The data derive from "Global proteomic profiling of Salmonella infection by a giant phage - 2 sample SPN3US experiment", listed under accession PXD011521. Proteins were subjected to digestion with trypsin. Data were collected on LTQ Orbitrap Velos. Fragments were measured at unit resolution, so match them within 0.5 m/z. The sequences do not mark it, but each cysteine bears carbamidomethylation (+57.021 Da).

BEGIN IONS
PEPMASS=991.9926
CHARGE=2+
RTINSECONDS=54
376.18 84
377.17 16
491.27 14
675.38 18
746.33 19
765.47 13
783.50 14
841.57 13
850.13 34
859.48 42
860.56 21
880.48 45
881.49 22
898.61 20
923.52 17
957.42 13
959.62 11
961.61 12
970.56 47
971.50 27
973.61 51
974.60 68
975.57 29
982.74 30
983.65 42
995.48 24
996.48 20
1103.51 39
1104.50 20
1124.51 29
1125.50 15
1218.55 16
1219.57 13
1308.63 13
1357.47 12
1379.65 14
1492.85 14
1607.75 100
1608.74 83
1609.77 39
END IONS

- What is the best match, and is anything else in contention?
  AVNPNIRDDELAAIDSNR - 0.99

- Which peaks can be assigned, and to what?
  y3: 376.18
y3 isotope: 377.17
y4: 491.27
y6: 675.38
y7: 746.33
b7: 765.47
y15 2+: 850.13
y8: 859.48
y8 isotope: 860.56
b8: 880.48
b8 isotope: 881.49
parent-H2O 2+: 982.74
b9: 995.48
y10: 1103.51
y10 isotope: 1104.50
b10: 1124.51
b10 isotope: 1125.50
y11: 1218.55
b12: 1308.63
b13: 1379.65
b14: 1492.85
b15: 1607.75
b15 isotope: 1608.74

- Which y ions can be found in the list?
  y3, y4, y6, y7, y8, y10, y11 and y15.

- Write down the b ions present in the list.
  b7, b8, b9, b10, b12, b13, b14 and b15.

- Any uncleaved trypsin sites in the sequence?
  Cleavage was missed after R7, for a total of 1.

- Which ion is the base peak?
  For m/z 1607.75, the assignment is b15: the first 15 residues (AVNPNIRDDELAAID), charge 1+.